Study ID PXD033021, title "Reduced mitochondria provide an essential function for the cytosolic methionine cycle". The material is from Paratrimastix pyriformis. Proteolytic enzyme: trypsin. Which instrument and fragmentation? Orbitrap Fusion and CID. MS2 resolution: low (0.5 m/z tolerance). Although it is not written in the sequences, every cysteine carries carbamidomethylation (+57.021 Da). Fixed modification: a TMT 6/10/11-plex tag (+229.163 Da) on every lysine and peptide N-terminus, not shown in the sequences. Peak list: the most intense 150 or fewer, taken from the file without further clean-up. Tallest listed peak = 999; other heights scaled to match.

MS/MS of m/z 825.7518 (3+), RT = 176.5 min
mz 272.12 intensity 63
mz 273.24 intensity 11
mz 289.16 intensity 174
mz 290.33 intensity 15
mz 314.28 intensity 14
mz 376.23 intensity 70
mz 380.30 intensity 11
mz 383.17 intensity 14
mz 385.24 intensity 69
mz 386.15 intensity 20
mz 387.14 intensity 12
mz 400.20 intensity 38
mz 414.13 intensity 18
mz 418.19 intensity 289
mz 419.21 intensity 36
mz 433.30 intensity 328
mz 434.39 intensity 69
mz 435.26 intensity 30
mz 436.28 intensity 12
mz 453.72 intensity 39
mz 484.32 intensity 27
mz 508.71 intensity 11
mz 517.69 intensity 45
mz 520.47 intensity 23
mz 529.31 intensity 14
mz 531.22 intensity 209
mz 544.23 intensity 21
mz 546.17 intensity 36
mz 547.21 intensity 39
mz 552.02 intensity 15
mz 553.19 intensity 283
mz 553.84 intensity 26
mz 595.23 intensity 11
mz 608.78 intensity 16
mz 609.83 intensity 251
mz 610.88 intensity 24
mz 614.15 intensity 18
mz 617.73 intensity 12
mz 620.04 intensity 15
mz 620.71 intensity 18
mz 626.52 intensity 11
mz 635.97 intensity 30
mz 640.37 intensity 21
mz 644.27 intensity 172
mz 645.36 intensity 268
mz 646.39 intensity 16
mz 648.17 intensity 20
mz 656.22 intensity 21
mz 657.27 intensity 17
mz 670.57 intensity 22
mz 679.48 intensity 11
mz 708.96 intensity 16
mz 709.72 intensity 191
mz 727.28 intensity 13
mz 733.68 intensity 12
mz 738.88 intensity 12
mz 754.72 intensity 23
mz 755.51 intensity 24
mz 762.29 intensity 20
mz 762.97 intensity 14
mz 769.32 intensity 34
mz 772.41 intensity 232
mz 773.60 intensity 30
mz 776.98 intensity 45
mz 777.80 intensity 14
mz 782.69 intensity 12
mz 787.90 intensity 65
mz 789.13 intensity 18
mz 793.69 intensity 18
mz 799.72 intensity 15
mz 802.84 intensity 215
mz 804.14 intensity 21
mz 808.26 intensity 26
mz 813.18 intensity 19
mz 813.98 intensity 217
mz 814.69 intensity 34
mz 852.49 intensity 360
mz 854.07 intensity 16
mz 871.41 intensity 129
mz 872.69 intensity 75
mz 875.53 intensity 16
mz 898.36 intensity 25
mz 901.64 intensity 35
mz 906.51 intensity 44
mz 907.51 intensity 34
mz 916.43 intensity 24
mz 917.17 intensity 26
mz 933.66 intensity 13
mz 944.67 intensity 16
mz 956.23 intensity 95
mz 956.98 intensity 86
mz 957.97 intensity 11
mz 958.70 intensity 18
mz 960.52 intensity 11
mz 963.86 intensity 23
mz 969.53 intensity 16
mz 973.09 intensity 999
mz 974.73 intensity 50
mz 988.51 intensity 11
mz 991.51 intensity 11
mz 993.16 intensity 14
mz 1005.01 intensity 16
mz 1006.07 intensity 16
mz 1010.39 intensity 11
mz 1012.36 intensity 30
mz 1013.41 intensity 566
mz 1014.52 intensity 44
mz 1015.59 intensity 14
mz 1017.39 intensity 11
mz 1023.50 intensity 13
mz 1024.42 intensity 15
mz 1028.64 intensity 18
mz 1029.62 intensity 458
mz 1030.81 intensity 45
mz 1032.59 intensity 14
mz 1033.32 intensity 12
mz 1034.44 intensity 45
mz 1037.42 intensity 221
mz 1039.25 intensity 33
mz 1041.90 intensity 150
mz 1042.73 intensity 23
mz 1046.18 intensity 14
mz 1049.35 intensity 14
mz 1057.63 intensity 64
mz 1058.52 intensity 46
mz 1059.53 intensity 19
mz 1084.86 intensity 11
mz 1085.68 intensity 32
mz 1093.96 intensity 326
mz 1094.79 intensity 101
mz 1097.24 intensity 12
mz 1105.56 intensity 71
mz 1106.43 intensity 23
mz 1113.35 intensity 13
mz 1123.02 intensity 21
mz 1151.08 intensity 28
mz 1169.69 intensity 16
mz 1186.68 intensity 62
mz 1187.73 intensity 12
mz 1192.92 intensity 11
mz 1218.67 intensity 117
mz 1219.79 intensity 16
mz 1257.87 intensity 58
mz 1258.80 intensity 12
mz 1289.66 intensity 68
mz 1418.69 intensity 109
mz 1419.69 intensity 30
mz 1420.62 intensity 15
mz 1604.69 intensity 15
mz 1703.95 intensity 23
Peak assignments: 272.12: y3-NH3, 289.16: y3, 400.20: y4-H2O, 418.19: y4, 419.21: y4 iso1, 531.22: y5, 547.21: b3, 553.19: b8²⁺, 609.83: b9²⁺, 644.27: y6, 645.36: b10²⁺, 648.17: b4, 709.72: b11²⁺, 772.41: y7, 773.60: y7 iso1, 802.84: b12²⁺, 852.49: b13²⁺, 871.41: y8, 906.51: b6, 916.43: b14²⁺, 956.23: y17-H2O²⁺, 973.09: b15²⁺, 1029.62: b16²⁺, 1034.44: b7, 1057.63: y9, 1058.52: y9 iso1, 1093.96: b17²⁺, 1105.56: b8, 1106.43: b8 iso1, 1151.08: b19²⁺, 1186.68: y10, 1187.73: y10 iso1, 1218.67: b9, 1219.79: b9 iso1, 1289.66: b10, 1418.69: b11, 1419.69: b11 iso1, 1703.95: b13
Candidate sequences:
- GEMTEEQALAEWVQILEGGR, 99%
Modifications: only the fixed ones
Monoisotopic mass: 2474.2314 Da
Explained intensity: 59%
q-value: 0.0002
Source protein: Calcyphosin protein (PAPYR_9772, A0ABQ8U7I7)
Residues: 130-149
Neutral mass: 2474.234 Da